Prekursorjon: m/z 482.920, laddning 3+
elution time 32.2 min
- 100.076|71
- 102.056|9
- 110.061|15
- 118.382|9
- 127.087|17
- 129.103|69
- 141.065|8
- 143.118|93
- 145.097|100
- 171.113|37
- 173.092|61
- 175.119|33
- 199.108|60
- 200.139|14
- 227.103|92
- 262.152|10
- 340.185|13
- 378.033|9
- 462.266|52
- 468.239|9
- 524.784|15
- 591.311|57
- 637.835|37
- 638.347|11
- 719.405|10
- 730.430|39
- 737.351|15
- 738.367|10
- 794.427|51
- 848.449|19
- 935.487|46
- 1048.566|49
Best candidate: ATPELSEKESLSR
Conf.: firm
Also possible: nothing close
Modifications: none | Molecular formula: C60H103N17O24 | Cleavages seen: 9 of 12 | Stretches of unproven order: A1-T2, P3-E4, S10-L11
Peak labels: [(102.056, "imm. E"), (145.097, "a2"), (171.113, "internal TP-CO"), (173.092, "b2"), (175.119, "y1"), (199.108, "internal TP"), (227.103, "internal PE"), (262.152, "y2"), (340.185, "internal PEL"), (462.266, "y4"), (468.239, "y8^2"), (524.784, "y9^2"), (591.311, "y5"), (637.835, "y11^2"), (719.405, "y6"), (848.449, "y7"), (935.487, "y8"), (1048.566, "y9")]

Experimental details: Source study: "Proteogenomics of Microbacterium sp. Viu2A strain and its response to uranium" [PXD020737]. This one is from Microbacterium sp. Experimental condition: strain: Viu2A. Proteolytic enzyme: trypsin. The measurements were made on Q Exactive HF.